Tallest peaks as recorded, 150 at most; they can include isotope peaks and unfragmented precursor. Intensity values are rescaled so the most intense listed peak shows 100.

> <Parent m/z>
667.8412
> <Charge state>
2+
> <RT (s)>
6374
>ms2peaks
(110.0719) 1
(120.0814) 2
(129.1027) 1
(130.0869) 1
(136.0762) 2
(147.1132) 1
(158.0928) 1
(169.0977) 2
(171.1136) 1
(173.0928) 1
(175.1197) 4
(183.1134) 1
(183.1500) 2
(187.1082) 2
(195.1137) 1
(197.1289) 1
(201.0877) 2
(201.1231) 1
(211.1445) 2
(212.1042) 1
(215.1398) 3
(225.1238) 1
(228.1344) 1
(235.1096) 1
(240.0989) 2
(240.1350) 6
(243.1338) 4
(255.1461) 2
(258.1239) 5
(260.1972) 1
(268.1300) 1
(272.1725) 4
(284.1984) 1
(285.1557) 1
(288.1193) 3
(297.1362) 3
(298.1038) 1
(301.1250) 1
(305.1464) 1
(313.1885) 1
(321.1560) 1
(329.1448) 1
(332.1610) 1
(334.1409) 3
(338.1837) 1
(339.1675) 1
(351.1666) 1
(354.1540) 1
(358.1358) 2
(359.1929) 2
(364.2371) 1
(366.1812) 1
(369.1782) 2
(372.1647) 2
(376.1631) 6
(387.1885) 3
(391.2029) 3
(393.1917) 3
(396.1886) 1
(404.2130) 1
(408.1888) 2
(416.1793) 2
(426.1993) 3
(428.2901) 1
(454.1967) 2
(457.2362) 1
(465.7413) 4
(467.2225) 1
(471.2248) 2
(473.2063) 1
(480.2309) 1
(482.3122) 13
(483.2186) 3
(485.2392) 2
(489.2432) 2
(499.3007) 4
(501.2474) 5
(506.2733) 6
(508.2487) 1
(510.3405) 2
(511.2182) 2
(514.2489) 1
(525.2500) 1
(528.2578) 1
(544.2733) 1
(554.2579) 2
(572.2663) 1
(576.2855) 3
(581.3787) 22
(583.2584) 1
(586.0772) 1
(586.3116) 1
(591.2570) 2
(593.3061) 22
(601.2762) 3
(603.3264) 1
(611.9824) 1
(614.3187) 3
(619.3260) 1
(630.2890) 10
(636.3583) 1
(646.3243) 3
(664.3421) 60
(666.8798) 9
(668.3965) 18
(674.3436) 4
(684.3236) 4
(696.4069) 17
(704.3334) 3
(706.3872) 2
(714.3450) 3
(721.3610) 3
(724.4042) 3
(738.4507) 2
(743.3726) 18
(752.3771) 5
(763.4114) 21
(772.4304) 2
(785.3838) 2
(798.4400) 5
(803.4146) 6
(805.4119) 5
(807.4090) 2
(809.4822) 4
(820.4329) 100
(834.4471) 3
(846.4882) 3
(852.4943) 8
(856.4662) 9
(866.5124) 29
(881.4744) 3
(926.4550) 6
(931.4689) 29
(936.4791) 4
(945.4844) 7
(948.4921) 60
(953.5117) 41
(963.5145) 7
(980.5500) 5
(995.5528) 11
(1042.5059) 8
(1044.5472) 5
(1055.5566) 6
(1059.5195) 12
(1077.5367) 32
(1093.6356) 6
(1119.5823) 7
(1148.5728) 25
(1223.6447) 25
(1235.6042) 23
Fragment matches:
ion	m/z
y1	175.1197
y2	393.1917
y3	506.2733
y4	593.3061
y5	664.3421
y6	763.4114
y7	820.4329
y8	948.4921
y9	1077.5367
y10	1148.5728
y11	1235.6042
b2	187.1082
b4	387.1885
b6	572.2663
y1-NH3	158.0928
y2-NH3	376.1631
y3-NH3	489.2432
y7-NH3	803.4146
y8-NH3	931.4689
y8-H2O²⁺	465.7413
y9-H2O	1059.5195
b2-H2O	169.0977
b3-H2O	240.1350
b4-H2O	369.1782
b6-H2O	554.2579
a4	359.1929
a6	544.2733
internal-VA	171.1136
internal-AE-CO	173.0928
internal-SL-H2O	183.1134
internal-AE	201.0877
internal-SL	201.1231
internal-GVA	228.1344
internal-QGV	285.1557
internal-SAE	288.1193
internal-AEQ	329.1448
internal-LW[+31.9898]	332.1610
internal-SAEQ	416.1793
What it could be:
* VSAEQGVASLW[+31.9898]R (confidence 0.90)
Mods: dioxidation on W11
Formula: C57H91N17O20
Theoretical neutral mass: 1333.6626 Da
Matched intensity: 49%
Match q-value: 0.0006
Protein match: ADP/ATP translocase (BN1205_001930, B9PRA8)
Protein's organism: Toxoplasma gondii
Observed mass: 1333.668 Da
Residues the ladder does not order: none

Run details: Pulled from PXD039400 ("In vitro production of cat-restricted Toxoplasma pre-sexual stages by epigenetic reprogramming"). The study's record names Homo sapiens and Toxoplasma gondii RH. Experimental condition: strain: RH AP2XII-1 mAID / AP2XI-2 mAID; material: infected human foreskin fibroblast cells; genotype: AP2XII-1 and AP2XI-2 conditional double knockdown (auxin-inducible degron); treatment: indole-3-acetic acid (AP2 depletion); time: 48 h; medium: DMEM with 10% fetal bovine serum. Peptides were produced with trypsin as the protease. The spectra were recorded on Q Exactive HF.